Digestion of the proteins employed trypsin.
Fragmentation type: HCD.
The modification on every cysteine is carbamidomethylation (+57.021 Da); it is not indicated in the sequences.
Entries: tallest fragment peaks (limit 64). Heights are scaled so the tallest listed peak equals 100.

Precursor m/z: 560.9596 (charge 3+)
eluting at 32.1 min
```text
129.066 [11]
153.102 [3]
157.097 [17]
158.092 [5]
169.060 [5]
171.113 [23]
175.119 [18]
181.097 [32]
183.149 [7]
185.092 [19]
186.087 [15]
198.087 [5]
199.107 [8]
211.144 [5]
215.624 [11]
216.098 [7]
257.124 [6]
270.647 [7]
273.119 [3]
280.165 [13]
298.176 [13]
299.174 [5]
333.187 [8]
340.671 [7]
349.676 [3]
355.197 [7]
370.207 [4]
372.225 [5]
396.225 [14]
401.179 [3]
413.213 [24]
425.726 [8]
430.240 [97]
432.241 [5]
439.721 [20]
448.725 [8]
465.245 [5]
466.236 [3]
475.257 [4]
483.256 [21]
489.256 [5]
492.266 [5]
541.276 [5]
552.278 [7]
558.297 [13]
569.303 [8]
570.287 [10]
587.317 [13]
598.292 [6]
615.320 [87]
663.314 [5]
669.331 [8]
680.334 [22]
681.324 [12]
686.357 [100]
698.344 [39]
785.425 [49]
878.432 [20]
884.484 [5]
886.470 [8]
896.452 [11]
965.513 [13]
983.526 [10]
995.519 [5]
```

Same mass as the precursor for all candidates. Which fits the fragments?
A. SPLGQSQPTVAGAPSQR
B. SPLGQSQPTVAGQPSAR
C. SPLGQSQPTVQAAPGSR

Answer: B
Matching the b and y ions to the spectrum gives 16 for A, 19 for B and 15 for C.

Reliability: highly likely
Fragment annotation:
m/z 175.119: y1
m/z 333.187: y3
m/z 430.240: y4
m/z 215.624: y4²⁺
m/z 558.297: y5
m/z 615.320: y6
m/z 686.357: y7
m/z 785.425: y8
m/z 886.470: y9
m/z 983.526: y10
m/z 492.266: y10²⁺
m/z 185.092: b2
m/z 298.176: b3
m/z 355.197: b4
m/z 483.256: b5
m/z 570.287: b6
m/z 698.344: b7
m/z 896.452: b9
m/z 995.519: b10
m/z 158.092: y1-NH3
m/z 413.213: y4-NH3
m/z 541.276: y5-NH3
m/z 270.647: y5-H2O²⁺
m/z 598.292: y6-NH3
m/z 669.331: y7-NH3
m/z 965.513: y10-H2O
m/z 280.165: b3-H2O
m/z 465.245: b5-H2O
m/z 552.278: b6-H2O
m/z 680.334: b7-H2O
m/z 681.324: b7-NH3
m/z 878.432: b9-H2O
m/z 157.097: a2
m/z 129.066: internal AG
m/z 171.113: internal LG
m/z 181.097: internal PT-H2O
m/z 183.149: internal PL-CO
m/z 186.087: internal GQ
m/z 198.087: internal QS-H2O
m/z 199.107: internal PT
m/z 211.144: internal PL
m/z 216.098: internal QS
m/z 257.124: internal AGQ
m/z 273.119: internal GQS
m/z 299.174: internal LGQ
m/z 396.225: internal PLGQ
m/z 401.179: internal GQSQ